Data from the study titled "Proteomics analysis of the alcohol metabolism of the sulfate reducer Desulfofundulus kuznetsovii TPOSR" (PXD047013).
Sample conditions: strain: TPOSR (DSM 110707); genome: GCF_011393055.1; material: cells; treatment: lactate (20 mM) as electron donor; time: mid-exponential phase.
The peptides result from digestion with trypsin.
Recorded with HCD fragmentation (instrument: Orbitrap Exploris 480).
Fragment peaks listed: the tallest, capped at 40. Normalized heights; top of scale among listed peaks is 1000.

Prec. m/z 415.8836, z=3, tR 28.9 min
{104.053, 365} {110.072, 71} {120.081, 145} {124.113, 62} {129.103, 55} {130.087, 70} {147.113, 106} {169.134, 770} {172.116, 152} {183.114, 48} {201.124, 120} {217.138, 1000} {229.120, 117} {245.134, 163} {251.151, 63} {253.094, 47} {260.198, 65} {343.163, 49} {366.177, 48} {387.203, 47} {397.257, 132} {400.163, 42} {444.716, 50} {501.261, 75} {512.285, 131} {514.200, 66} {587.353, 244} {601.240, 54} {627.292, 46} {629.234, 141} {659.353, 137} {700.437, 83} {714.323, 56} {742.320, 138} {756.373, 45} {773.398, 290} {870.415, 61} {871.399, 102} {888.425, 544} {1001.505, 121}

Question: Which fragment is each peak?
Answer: 217.138: a2, 888.425: y7, 104.053: Imm-M, 773.398: y6, 245.134: b2, 120.081: Imm-F, 659.353: y5, 397.257: y3, 512.285: y4, 1001.505: y8, 201.124: int. LD-28, 229.120: int. LD, 147.113: y1, 871.399: y7-17, 501.261: y8^2+, 110.072: Imm-H, 130.087: y1-17, 260.198: y2, 251.151: int. HI, 870.415: y7-18, 129.103: y1-18, 444.716: y7^2+, 343.163: int. LDN, 366.177: int. DHI, 253.094: int. DH, 387.203: y6^2+, 756.373: y6-17, 400.163: int. FDH

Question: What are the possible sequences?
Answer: {"LMLDNFDHIK": 0.99}